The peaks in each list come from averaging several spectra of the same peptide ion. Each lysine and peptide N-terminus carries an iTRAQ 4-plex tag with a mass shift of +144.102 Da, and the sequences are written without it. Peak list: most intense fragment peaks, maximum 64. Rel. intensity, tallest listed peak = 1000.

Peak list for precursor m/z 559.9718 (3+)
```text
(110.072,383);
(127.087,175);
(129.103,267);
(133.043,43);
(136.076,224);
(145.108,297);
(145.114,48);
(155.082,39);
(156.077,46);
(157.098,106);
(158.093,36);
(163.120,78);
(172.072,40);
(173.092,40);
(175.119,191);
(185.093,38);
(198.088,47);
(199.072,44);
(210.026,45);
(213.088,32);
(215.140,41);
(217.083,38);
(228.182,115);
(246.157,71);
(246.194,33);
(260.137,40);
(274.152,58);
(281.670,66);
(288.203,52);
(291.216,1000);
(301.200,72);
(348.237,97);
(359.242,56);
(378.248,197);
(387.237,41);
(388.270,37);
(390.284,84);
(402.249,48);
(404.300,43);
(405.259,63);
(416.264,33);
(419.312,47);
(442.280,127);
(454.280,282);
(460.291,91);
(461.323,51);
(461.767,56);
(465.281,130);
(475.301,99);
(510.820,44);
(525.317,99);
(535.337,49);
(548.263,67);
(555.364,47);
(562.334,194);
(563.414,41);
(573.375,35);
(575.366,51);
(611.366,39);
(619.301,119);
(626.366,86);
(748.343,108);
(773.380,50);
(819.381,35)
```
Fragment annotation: 145.108 is tag ion, 246.157 is b1, 281.670 is y4++, 291.216 is y1, 359.242 is b2, 378.248 is y2, 442.280 is b3-H2O, 460.291 is b3, 465.281 is y3, 555.364 is b4-H2O, 562.334 is y4, 573.375 is b4
Putative peptide: TITINGSNGNPSSK
Estimated confidence: 99%
Mods: only the fixed ones | Theoretical neutral mass: 1676.8937 Da | Share of listed intensity explained: 36% | Bonds covered: 8 of 13 | Taxon: Plasmodium falciparum

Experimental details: In terms of species, the sample is from Plasmodium falciparum. Fragmentation method: HCD.